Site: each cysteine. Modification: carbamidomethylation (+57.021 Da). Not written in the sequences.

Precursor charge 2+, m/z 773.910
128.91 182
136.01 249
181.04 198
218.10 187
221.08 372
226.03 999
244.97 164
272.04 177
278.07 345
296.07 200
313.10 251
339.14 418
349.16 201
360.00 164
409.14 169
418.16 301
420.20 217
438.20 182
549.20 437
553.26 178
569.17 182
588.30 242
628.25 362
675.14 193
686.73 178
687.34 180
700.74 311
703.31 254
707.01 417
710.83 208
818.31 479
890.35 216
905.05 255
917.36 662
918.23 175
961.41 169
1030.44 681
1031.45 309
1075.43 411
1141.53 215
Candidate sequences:
1. YGAPQIVN(+0.98)DGITVAK | 99%
Formula: C69H111N17O23
Share of listed intensity explained: 38%
Bonds covered: 9 of 14
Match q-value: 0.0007
Organism: Trichodesmium erythraeum
Neutral mass: 1545.805 Da
Order not shown by the fragments: Y1-G2, P4-Q5, G10-I11, T12-V13, A14-K15
Peak identities: 128.91 (y1-H2O), 218.10 (y2), 221.08 (b2), 418.16 (y4), 588.30 (y6), 628.25 (y12^2), 703.31 (y7), 818.31 (y8), 917.36 (y9), 918.23 (y9 isotope), 1030.44 (y10), 1031.45 (y10 isotope), 1141.53 (y11-NH3)

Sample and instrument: Species sampled: Trichodesmium erythraeum IMS101. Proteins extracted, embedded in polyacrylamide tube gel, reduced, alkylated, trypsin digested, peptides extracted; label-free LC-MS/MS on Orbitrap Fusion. Conditions of this sample: strain: IMS101. The protease here was trypsin. Instrument | Orbitrap Fusion. The fragment scans are low resolution (about ±0.5 m/z).